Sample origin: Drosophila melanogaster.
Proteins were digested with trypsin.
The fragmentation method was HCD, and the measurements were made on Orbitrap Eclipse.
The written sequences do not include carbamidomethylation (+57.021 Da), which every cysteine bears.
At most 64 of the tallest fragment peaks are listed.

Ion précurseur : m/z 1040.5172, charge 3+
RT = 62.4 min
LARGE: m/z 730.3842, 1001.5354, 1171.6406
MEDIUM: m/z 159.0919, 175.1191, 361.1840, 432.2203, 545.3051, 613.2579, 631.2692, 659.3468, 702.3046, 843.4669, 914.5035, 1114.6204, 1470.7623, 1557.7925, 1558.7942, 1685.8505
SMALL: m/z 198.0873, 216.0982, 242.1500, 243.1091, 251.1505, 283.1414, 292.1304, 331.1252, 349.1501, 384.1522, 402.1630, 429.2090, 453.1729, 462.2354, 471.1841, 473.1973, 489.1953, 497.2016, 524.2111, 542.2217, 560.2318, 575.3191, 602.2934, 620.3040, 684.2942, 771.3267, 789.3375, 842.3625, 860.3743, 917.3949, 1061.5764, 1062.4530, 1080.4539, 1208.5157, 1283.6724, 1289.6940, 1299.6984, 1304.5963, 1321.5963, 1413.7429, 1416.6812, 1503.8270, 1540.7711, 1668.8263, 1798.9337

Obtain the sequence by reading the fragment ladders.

Precursor m/z 1040.5172 at 3+ works out to 3118.530 Da neutral mass.

y ladder, read from the C-terminal end, beginning with water plus a proton (19.018):
y1 175.1191: +156.1013 = R
y ion 361.1840: +186.0649 = a gap consistent with W, or A + D, or E + G
y ion 432.2203: +71.0363 = A
y ion 545.3051: +113.0848 = L/I
y ion 659.3468: +114.0417 = N
y ion 730.3842: +71.0374 = A
y ion 843.4669: +113.0827 = L/I
y ion 914.5035: +71.0366 = A
y ion 1001.5354: +87.0319 = S
y ion 1114.6204: +113.0850 = L/I
y ion 1171.6406: +57.0202 = G
y ion 1299.6984: +128.0578 = Q
y ion 1413.7429: +114.0445 = N
y ion 1470.7623: +57.0194 = G
y ion 1557.7925: +87.0302 = S
y ion 1685.8505: +128.0580 = Q
y ion 1798.9337: +113.0832 = L/I
Last y ion to whole peptide (MH+): 1320.60 = a gap, left open

b series from the N-terminal end, starting value H+ (1.007):
b ion 216.0982: +215.0909 = a gap consistent with N + T, or Q + S
b ion 402.1630: +186.0648 = a gap consistent with W, or A + D, or E + G
b ion 489.1953: +87.0323 = S
b ion 560.2318: +71.0365 = A
b ion 631.2692: +71.0374 = A
b ion 702.3046: +71.0354 = A
b ion 789.3375: +87.0329 = S
b ion 860.3743: +71.0368 = A
b ion 917.3949: +57.0206 = G
b ion 1080.4539: +163.0590 = Y
b ion 1208.5157: +128.0618 = Q
b ion 1321.5963: +113.0806 = L/I

These steps get as far as {215.0909}{186.0648}SAAASAGYQLLQSGNQGLSALANLA{186.0649}R, leaving the gaps open. Leu and Ile weigh the same, so both are written L.

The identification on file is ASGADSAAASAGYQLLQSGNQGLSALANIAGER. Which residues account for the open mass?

ASG weighs 215.091, for the gap of 215.0909.
AD weighs 186.064, for the gap of 186.0648.
GE weighs 186.064, for the gap of 186.0649.
Whole peptide: calculated 3118.528 Da, measured 3118.530.

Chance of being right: 99%
Labelled peaks:
175.1191,y1
198.0873,b3-H2O
216.0982,b3
242.1500,int. QL
243.1091,int. NQ
292.1304,int. YQ
331.1252,int. SGAD
349.1501,int. GYQ
361.1840,y3
384.1522,b5-H2O
402.1630,b5
432.2203,y4
462.2354,int. GYQL
471.1841,b6-H2O
489.1953,b6
542.2217,b7-H2O
545.3051,y5
560.2318,b7
613.2579,b8-H2O
631.2692,b8
659.3468,y6
684.2942,b9-H2O
702.3046,b9
730.3842,y7
771.3267,b10-H2O
789.3375,b10
842.3625,b11-H2O
843.4669,y8
860.3743,b11
914.5035,y9
917.3949,b12
1001.5354,y10
1062.4530,b13-H2O
1080.4539,b13
1114.6204,y11
1171.6406,y12
1208.5157,b14
1299.6984,y13
1321.5963,b15
1413.7429,y14
1416.6812,b16-H2O
1470.7623,y15
1540.7711,y16-NH3
1557.7925,y16
1558.7942,y16+i
1668.8263,y17-NH3
1685.8505,y17
1798.9337,y18